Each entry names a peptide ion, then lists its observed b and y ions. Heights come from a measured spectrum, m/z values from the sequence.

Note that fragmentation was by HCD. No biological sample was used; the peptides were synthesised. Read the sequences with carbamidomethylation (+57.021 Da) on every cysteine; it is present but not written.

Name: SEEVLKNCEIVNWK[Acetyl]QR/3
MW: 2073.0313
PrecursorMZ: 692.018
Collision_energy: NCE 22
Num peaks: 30
175.1190 5 y1
217.0819 24 b2
303.1775 13 y2
330.1848 11 y4++
346.1245 17 b3
387.2063 21 y5++
436.7405 24 y6++
445.1929 13 b4
473.2831 31 y3
480.7264 3 b8++
493.2825 7 y7++
545.2477 45 b9++
558.2770 12 b5
601.7897 42 b10++
651.3239 19 b11++
659.3624 36 y4
694.8406 2 y10++
708.3454 12 b12++
758.8881 18 y11++
773.4053 100 y5
801.3851 15 b13++
815.4301 32 y12++
864.9644 21 y13++
872.4737 58 y6
929.4857 55 y14++
985.5578 14 y7
1089.4882 47 b9
1202.5721 30 b10
1301.6406 13 b11
1415.6835 5 b12

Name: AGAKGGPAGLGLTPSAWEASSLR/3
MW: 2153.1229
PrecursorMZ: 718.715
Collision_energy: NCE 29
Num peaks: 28
175.1190 3 y1
328.1979 1 b4
334.1797 2 b9++
375.2350 3 y3
385.2194 2 b5
390.7218 5 b10++
419.2325 17 b11++
424.7167 1 y7++
462.2671 8 y4
475.7745 4 b12++
526.2984 23 b13++
533.3042 14 y5
539.2936 2 b7
552.2776 41 y10++
602.8015 12 y11++
610.3307 5 b8
662.3468 15 y6
667.3522 18 b9
780.4363 14 b10
837.4577 46 b11
848.4261 21 y7
919.4632 12 y8
950.5418 14 b12
1006.4952 12 y9
1051.5895 16 b13
1103.5480 100 y10
1204.5957 14 y11
1374.7012 2 y13

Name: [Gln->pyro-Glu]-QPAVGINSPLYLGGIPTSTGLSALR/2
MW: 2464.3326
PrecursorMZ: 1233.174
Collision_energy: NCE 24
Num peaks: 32
175.1190 4 y1
288.2030 3 y2
359.2401 3 y3
379.1976 5 b4
436.2191 13 b5
446.2722 7 y4
549.3031 11 b6
616.3777 6 y6
663.3461 6 b7
717.4254 4 y7
750.3781 36 b8
804.4574 4 y8
858.4882 11 y17++
902.0042 2 y18++
959.0256 3 y19++
960.5149 12 b10
1002.5579 100 y10
1044.0784 6 y21++
1093.6127 2 y22++
1115.6418 4 y11
1123.5782 15 b11
1172.6633 6 y12
1229.6848 39 y13
1236.6624 13 b12
1293.6837 2 b13
1342.7689 17 y14
1350.7052 4 b14
1463.7893 5 b15
1505.8323 6 y15
1715.9690 10 y17
1803.0011 3 y18
1917.0439 4 y19

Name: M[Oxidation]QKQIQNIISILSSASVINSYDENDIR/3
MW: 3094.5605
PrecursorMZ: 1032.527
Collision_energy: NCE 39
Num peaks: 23
175.1190 43 y1
276.1013 12 b2
288.2030 100 y2
387.2024 4 b6++
404.1962 5 b3
444.2238 36 b7++
500.7658 25 b8++
517.2729 12 y4
532.2548 10 b4
557.3079 7 b9++
645.3389 11 b5
646.3155 31 y5
761.3424 7 y6
773.3975 8 b6
887.4404 15 b7
924.4058 6 y7
1000.5244 5 b8
1113.6085 4 b9
1125.4807 17 y9
1238.5648 18 y10
1337.6332 6 y11
1424.6652 9 y12
1669.7664 4 y15

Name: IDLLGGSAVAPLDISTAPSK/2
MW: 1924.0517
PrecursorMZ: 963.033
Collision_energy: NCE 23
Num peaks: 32
229.1183 2 b2
331.1976 33 y3
342.2024 29 b3
402.2347 7 y4
455.2864 12 b4
503.2824 3 y5
512.3079 8 b5
569.3293 6 b6
590.3144 11 y6
656.3614 12 b7
703.3985 4 y7
727.3985 28 b8
735.8936 3 y16++
792.4356 13 y17++
818.4254 3 y8
826.4669 46 b9
848.9776 8 y18++
897.5040 43 b10
931.5095 1 y9
1028.5623 96 y10
1099.5994 100 y11
1107.6409 2 b12
1198.6677 49 y12
1222.6677 2 b13
1269.7048 23 y13
1335.7518 3 b14
1356.7369 9 y14
1413.7584 12 y15
1470.7799 27 y16
1523.8315 1 b16
1583.8639 1 y17
1594.8687 6 b17

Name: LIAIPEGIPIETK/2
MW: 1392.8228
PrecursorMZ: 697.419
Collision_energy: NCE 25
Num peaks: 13
227.1754 15 b2
248.1605 1 y2
298.2125 55 b3
411.2966 13 b4
492.2740 17 y9++
548.8160 4 y10++
587.3399 10 y5
757.4454 3 y7
807.4974 1 b8
886.4880 2 y8
983.5408 100 y9
1096.6249 3 y10
1167.6620 12 y11

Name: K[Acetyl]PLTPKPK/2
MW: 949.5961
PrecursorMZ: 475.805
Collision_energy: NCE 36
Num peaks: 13
147.1128 14 y1
244.1656 100 y2
268.1656 25 b2
372.2605 11 y3
381.2496 35 b3
390.7525 21 y7++
402.7525 2 b7++
469.3133 60 y4
482.2973 14 b4
570.3610 42 y5
683.4450 27 y6
707.4450 3 b6
780.4978 66 y7

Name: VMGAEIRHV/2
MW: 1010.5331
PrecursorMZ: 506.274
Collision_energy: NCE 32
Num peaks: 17
118.0863 1 y1
231.1162 8 b2
255.1452 4 y2
288.1376 6 b3
327.1901 1 y5++
362.7086 2 y6++
391.2194 9 y7++
411.2463 4 y3
447.7343 2 b8++
456.7396 20 y8++
524.3303 14 y4
653.3729 12 y5
724.4100 8 y6
757.4025 2 b7
781.4315 100 y7
894.4614 2 b8
912.4720 24 y8